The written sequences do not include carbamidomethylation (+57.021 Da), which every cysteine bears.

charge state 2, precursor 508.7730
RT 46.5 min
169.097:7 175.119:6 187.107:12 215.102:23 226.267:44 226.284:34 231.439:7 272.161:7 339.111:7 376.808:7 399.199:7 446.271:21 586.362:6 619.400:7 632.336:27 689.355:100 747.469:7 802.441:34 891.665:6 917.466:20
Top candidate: VDIGGEVTAR
Confidence in the match: 99%
Bond coverage: 6 of 9
Protein match: Dihydrolipoyl dehydrogenase (CHLRE_01g016514v5, A0A2K3E5S1)
Taxon: Chlamydomonas reinhardtii
Observed mass: 1015.531 Da
Order taken from the database: G5-E6, V7-A9
Identified fragments: y7+ at 689.355 | y8+ at 802.441 | y6+ at 632.336 | b2+ at 215.102 | y4+ at 446.271 | y9+ at 917.466 | a2+ at 187.107 | int(VTA) at 272.161 | y1+ at 175.119

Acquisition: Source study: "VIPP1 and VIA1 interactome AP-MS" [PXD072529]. Species listed for the study: Synechocystis sp. PCC 6803 and Chlamydomonas reinhardtii. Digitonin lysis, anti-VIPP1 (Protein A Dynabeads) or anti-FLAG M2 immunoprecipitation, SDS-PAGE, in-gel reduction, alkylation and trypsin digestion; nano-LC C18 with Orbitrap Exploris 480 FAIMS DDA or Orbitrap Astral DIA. Sample conditions: extract: co-immunoprecipitation eluate, in-gel trypsin digest. Proteins were cut into peptides with trypsin. Acquired with HCD fragmentation.